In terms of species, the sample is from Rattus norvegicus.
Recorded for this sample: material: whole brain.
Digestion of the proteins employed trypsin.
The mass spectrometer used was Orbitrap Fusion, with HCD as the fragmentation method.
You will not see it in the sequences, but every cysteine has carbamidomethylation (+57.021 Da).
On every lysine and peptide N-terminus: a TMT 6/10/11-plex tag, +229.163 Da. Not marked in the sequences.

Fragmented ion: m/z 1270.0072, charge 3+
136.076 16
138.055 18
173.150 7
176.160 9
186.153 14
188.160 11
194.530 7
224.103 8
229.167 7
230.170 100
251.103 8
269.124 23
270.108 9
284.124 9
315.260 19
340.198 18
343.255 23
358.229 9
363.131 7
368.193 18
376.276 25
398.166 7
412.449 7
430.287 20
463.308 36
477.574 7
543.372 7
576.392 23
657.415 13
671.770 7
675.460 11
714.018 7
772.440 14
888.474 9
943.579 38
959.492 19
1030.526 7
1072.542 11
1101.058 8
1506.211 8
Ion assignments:
136.08  Y immonium
230.17  tag ion
251.10  internal SY
269.12  internal PGN
284.12  internal PEG
315.26  a1+
343.26  b1+
368.19  internal PGNV
376.28  y1+
398.17  internal NPEG
430.29  b2+
463.31  y2+
543.37  b3+
576.39  y3+
657.42  b4+
675.46  y4+
772.44  b5+
943.58  y7+
959.49  b13++
1030.53  b7+
1072.54  b15++
1101.06  b16++
Top hit: ISLNDEEEEKGTNPEGLSYSTLPGNVISK
Probability: 99%
Lower-ranked matches: n/a
PTMs: only the fixed ones
Chemical formula: C157[13C]12H274N37[15N]3O58
Mass error: -1.0 ppm
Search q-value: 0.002
Protein match: Adhesion G protein-coupled receptor B3 (Adgrb3, D4A831)
Protein positions: 1219-1247
Measured neutral mass: 3807.000 Da
Stretches of unproven order: E8-N13, P14-E15, L17-L22, P23-N25